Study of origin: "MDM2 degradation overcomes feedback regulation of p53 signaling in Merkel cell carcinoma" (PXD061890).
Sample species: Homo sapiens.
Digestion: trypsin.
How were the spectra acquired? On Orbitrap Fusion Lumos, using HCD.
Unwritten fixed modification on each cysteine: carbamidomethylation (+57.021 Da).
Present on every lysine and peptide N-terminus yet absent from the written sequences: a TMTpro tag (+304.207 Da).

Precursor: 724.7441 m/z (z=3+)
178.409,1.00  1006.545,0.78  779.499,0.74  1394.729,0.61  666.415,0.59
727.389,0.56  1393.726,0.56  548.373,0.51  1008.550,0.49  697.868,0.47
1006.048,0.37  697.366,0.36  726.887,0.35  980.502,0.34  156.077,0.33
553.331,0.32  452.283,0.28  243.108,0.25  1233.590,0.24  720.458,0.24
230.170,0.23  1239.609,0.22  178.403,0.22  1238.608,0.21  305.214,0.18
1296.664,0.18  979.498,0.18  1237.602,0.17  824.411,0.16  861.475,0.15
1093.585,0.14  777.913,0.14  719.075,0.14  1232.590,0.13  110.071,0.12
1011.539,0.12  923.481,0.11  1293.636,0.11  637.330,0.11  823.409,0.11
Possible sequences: {"FTLLPPTSPGDTAPK and a sodium ion in place of a proton (+21.982 Da), position not fixed by the fragments": "90%"}
Protein: Mannosyl-oligosaccharide glucosidase (MOGS, Q13724) | Protein positions: 242-256 | Taxon: Homo sapiens | Precursor neutral mass: 2171.210 Da
Explained peaks:
548.373  y2
720.458  y4
1011.539  y7
1296.664  y10
1393.726  y11
697.366  y11^2
452.283  b1
553.331  b2
666.415  b3
779.499  b4
719.075  prec-NH3^3
305.214  tag ion
697.868  y11^2+i
1394.729  y11+i